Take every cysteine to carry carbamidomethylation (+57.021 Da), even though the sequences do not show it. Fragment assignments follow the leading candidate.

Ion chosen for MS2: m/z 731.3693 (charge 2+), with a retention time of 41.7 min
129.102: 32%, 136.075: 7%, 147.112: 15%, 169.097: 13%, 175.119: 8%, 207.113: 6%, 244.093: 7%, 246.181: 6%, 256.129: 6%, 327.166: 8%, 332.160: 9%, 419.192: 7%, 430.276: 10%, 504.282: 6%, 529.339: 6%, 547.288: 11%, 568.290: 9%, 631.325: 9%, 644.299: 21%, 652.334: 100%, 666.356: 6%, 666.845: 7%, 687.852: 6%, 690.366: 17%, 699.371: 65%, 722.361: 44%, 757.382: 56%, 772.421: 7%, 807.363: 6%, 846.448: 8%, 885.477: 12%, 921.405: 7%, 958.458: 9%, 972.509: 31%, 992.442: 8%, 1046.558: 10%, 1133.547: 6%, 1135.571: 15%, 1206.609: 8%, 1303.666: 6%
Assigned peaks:
175.119  y1
430.276  y4
757.382  y7
885.477  y8
972.509  y9
1135.571  y10
568.290  y10²⁺
1206.609  y11
1303.666  y12
652.334  y12²⁺
687.852  y13²⁺
256.129  b3
327.166  b4
722.361  p-H2O²⁺
169.097  internal AP
332.160  internal PAY
419.192  internal PAYS
547.288  internal PAYSK
136.075  Imm-Y
Putative peptide: SAPAYSKPDDAALR
Certainty: 99%
PTMs: none
Elemental formula: C63H100N18O22
Mass error: -1.3 ppm
Share of listed intensity explained: 58%
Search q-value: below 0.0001
Protein: Multifunctional fusion protein (msrB, A0A4Q5HC66)
Organism: Bacteroides intestinalis
Probable second peptide in the scan: AYSM(+15.99)ANYPAEGDR (2+, m/z 730.81): y6 644.299, y7 807.363, y8 921.405, y9 992.442

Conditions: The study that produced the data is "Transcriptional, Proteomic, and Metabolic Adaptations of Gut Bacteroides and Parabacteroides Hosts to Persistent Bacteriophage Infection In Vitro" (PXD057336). Digestion of the proteins employed trypsin. Note that the data were acquired on Orbitrap Exploris 480 with HCD fragmentation.